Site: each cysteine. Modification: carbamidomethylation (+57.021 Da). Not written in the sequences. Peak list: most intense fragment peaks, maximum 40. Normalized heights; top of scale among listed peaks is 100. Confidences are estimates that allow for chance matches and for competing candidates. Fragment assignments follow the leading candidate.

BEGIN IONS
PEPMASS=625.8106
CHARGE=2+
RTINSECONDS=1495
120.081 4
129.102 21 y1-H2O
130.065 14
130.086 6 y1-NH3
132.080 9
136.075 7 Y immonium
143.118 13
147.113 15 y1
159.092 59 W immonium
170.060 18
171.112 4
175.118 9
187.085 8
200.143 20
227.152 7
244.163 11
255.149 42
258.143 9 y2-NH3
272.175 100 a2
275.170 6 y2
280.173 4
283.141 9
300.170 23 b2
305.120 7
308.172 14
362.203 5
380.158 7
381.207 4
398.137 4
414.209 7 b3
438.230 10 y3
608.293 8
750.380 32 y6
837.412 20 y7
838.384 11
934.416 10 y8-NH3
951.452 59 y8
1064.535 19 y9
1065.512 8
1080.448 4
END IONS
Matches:
  WLNSPNTYQK - 99%
Modifications: none; Molecular formula: C57H83N15O17; Precursor mass error: -2.0 ppm; Matched intensity: 62%; Precursor neutral mass: 1249.607 Da

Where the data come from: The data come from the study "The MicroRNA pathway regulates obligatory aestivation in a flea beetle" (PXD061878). The origin of the sample is Psylliodes chrysocephalus. Experimental condition: material: whole body, adult females (pool of 4). Proteins were cut into peptides with trypsin. The peptide ions were fragmented by HCD; the mass spectrometer was Q Exactive.